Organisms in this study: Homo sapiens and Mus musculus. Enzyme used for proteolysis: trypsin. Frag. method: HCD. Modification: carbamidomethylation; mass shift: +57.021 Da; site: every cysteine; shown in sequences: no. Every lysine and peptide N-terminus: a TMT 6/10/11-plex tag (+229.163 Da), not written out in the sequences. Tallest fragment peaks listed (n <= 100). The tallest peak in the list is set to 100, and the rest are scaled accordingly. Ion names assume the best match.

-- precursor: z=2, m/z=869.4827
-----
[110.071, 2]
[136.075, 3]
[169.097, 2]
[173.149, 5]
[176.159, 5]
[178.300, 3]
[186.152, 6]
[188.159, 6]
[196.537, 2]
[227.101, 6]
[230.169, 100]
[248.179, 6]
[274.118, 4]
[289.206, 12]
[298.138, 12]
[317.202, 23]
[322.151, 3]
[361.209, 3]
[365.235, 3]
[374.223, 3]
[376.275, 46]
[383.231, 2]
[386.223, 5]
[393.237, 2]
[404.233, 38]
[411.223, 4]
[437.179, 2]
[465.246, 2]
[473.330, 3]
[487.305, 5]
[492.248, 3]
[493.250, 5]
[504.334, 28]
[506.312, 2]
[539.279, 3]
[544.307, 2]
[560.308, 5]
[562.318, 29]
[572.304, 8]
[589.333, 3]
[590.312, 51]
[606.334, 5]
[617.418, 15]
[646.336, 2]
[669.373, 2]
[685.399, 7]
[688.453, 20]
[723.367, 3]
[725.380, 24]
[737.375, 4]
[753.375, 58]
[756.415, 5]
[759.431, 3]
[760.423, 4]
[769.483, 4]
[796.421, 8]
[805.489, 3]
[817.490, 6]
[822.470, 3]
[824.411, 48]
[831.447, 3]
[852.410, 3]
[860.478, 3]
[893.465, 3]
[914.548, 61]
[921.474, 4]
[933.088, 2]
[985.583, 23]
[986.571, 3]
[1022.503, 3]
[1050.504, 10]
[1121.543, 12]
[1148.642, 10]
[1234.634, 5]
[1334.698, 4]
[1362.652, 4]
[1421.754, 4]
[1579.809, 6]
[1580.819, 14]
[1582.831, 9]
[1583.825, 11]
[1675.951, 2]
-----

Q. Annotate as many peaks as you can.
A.
mz,ion
230.169,tag ion
914.548,y6
753.375,b4
590.312,b3
824.411,b5
376.275,y1
404.233,b2
562.318,a3
504.334,y2
725.380,a4
317.202,b1
985.583,y7
688.453,y4
617.418,y3
1121.543,b8
298.138,int. APE
289.206,a1
1050.504,b7
1148.642,y8
796.421,a5
572.304,b3-H2O
227.101,int. PE
817.490,y5
1234.634,b9
487.305,y2-NH3
386.223,b2-H2O
411.223,int. PEAL
1421.754,y10
274.118,int. SW
860.478,precursor-H2O^2
136.075,imm. Y
539.279,int. PEALQ
437.179,int. SWY
169.097,int. AP

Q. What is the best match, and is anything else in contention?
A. SSWYAPEALQK (99%)

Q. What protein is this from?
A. Stromal interaction molecule 1 (STIM1, Q13586, Homo sapiens), residues 339 to 349 (not unique: other genes encoding it, 1).

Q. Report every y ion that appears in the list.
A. y1, y2, y3, y4, y5, y6, y7, y8 and y10.